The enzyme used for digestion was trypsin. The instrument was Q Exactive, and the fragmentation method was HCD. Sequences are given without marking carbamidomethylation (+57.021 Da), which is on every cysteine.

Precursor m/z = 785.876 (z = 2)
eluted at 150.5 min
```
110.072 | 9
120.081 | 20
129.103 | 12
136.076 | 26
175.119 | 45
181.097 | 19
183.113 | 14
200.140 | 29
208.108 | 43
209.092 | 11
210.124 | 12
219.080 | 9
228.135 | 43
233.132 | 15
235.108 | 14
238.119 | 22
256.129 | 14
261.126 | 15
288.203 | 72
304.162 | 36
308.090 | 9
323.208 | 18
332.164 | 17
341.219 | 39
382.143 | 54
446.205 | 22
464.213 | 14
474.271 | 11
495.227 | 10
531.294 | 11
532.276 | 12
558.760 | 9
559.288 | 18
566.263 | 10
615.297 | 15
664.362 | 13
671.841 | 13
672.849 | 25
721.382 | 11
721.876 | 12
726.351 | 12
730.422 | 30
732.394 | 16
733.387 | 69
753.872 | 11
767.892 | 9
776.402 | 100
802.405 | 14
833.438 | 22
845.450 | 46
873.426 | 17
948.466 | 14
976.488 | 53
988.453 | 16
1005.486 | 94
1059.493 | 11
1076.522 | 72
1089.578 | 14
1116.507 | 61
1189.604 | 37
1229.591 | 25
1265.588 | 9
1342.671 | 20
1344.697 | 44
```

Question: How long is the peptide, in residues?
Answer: 14 amino acid residues.

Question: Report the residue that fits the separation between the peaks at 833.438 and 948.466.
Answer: They sit 115.028 apart, and that matches aspartate (D) (residue mass 115.027).

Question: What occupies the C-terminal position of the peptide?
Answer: It is arginine (R).

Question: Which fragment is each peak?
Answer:
* 1005.486 = y9
* 1076.522 = y10
* 382.143 = b3
* 175.119 = y1
* 1189.604 = y11
* 304.162 = y2
* 136.076 = Y immonium
* 833.438 = y7
* 559.288 = b6-64
* 332.164 = internal-AM(+15.99)L
* 732.394 = y6
* 988.453 = y9-17
* 235.108 = b2
* 948.466 = y8
* 532.276 = y4
* 753.872 = p-64^2+
* 1059.493 = y10-17
* 495.227 = b4
* 566.263 = b5

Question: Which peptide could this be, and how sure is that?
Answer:
1) YAM(+15.99)LAGDTSILDER (99%)

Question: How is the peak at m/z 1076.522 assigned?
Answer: m/z 1076.522: y10, the last 10 residues (AGDTSILDER), charge 1+.